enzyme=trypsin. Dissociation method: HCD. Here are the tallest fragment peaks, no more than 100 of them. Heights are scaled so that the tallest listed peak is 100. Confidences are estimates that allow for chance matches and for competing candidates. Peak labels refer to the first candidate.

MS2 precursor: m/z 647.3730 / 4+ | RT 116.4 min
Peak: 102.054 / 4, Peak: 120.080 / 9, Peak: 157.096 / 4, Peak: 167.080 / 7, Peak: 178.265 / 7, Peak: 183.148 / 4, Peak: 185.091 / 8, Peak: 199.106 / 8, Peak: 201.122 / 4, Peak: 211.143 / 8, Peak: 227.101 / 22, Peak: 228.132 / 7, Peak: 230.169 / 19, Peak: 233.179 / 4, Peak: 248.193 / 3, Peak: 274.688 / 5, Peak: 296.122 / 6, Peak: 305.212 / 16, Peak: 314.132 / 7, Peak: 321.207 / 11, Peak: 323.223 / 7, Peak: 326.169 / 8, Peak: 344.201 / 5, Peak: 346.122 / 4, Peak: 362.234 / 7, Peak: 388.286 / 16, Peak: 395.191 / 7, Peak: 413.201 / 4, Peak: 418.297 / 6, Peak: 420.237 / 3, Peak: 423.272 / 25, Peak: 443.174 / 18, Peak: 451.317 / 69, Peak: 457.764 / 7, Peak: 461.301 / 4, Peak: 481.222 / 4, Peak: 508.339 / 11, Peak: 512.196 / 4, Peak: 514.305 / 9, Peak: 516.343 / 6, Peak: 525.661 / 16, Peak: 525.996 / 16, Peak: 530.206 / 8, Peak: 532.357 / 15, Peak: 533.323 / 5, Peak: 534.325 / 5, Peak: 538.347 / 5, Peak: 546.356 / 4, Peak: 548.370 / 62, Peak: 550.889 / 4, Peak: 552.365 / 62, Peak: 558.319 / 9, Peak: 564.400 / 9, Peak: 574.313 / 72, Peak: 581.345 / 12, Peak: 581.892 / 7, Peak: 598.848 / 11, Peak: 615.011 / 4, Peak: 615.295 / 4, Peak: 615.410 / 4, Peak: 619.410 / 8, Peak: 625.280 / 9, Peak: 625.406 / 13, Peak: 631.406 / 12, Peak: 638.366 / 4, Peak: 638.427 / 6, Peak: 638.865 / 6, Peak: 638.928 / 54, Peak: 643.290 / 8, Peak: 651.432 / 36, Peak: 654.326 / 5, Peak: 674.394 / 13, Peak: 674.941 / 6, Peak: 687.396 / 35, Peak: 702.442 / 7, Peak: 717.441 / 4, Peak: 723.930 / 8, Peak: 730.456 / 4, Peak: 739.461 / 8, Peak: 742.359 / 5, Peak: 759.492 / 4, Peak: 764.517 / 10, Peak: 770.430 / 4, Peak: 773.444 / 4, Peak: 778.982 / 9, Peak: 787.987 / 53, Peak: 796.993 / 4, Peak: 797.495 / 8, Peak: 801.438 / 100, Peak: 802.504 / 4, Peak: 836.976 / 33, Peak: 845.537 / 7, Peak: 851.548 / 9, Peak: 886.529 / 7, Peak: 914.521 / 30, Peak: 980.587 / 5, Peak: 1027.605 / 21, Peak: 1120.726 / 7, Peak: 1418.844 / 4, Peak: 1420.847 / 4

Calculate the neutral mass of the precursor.
The value is 2585.463 Da, the product of (m/z − 1.00728) and 4.

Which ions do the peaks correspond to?
801.438 b5, 574.313 b3, 451.317 y1, 548.370 y2, 787.987 y9-H3PO4^2, 687.396 b4, 836.976 y9^2, 914.521 b6, 227.101 internal PE, 305.212 whole tag, 532.357 y4-H3PO4^2, 674.394 y6^2, 625.406 y6-H3PO4^2, 581.345 y4^2, 631.406 y3-H3PO4, 558.319 y9^3, 199.106 internal PE-CO, 326.169 internal PDI, 723.930 y7^2, 211.143 internal LP, 619.410 internal SVK(tmtpro), 739.461 y8-H3PO4^2, 362.234 b1, 228.132 internal IN, 581.892 y5-H3PO4^2, 886.529 a6, 674.941 y7-H3PO4^2, 274.688 y2^2, 102.054 immonium E, 183.148 internal LP-CO, 773.444 a5, 413.201 internal PEVS

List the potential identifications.
(tmtpro)-GPDINLPEVSVK(tmtpro)T(ph)PK(tmtpro)
Certainty: 99%
Competing matches: none

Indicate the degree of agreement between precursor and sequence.
Calculated m/z: 647.3736; error: -0.9 ppm.

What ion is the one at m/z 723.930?
Peak m/z 723.930 -> y7^2: the last 7 residues (VSVKTPK), charge 2+.

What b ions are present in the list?
b1, b3, b4, b5 and b6.

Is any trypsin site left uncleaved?
Yes, 1: after K12.